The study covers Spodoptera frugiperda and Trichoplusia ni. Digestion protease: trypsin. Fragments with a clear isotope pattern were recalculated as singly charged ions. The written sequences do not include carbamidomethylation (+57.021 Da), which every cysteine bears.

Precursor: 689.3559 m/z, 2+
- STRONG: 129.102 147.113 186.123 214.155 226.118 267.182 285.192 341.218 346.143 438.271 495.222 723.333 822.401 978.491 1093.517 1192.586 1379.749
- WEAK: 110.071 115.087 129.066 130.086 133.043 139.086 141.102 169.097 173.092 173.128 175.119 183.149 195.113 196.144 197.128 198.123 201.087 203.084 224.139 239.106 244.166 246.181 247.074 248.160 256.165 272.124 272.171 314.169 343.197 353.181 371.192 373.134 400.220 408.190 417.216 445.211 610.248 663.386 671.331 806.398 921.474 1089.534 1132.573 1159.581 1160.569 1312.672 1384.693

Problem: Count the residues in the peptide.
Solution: 13 amino acid residues.

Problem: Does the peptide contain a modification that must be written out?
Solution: Yes, it carries deamidation on N4.

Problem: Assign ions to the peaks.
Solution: y1-H2O (129.102), y1-NH3 (130.086), immonium C(cam) (133.043), y1 (147.113), b2-NH3 (169.097), b2 (186.123), y2 (248.160), int GVV (256.165), b3-H2O (267.182), int VN(deam)G (272.124), b3 (285.192), int KVN(deam) (343.197), int VN(deam)GV (371.192), b4 (400.220), y3 (408.190), y4 (495.222), y5 (610.248), y6 (723.333), y7 (822.401), y8 (921.474), y9 (978.491), y10 (1093.517), y11 (1192.586)

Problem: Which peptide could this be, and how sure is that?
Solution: GKVN(deam)GVVLDSCTK
Match confidence: confident

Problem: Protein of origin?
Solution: Adenylyl cyclase-associated protein (LOC118271515, A0A9R0D7G0, Spodoptera frugiperda), residues 647 to 659 (shared; other genes: 2).